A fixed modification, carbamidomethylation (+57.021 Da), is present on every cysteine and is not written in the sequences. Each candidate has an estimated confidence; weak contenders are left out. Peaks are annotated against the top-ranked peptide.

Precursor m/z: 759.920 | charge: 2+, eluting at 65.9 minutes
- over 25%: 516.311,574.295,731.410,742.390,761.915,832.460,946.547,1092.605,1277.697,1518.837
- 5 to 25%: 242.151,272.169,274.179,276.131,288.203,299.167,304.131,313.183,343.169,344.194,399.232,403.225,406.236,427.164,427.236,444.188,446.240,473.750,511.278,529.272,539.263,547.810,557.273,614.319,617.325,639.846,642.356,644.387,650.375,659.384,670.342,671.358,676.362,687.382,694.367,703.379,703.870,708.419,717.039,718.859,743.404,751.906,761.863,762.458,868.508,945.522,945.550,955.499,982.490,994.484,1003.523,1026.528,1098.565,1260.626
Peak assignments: b2 at 242.151 | y2 at 288.203 | b3 at 299.167 | y3 at 403.225 | b4 at 427.236 | int GQFI at 446.240 | y4 at 516.311 | b5-NH3 at 557.273 | b5 at 574.295 | b6 at 687.382 | y12-H2O^2 at 694.367 | y12^2 at 703.379 | y6 at 731.410 | y7 at 832.460 | y8 at 945.550 | b9 at 1003.523 | y9 at 1092.605 | y11 at 1277.697 | precursor at 1518.837
ID: LQGQFITSQIDIR, 99%
Modifications: none
Chemical formula: C67H111N19O21
Backbone bonds with an ion: 10 of 12
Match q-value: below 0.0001
Neutral mass: 1517.825 Da

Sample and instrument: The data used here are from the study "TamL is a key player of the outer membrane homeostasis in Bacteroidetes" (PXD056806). Sample organism: Flavobacterium johnsoniae. Recorded for this sample: medium: CYE medium. Digestion: trypsin. Spectrometer: timsTOF Pro.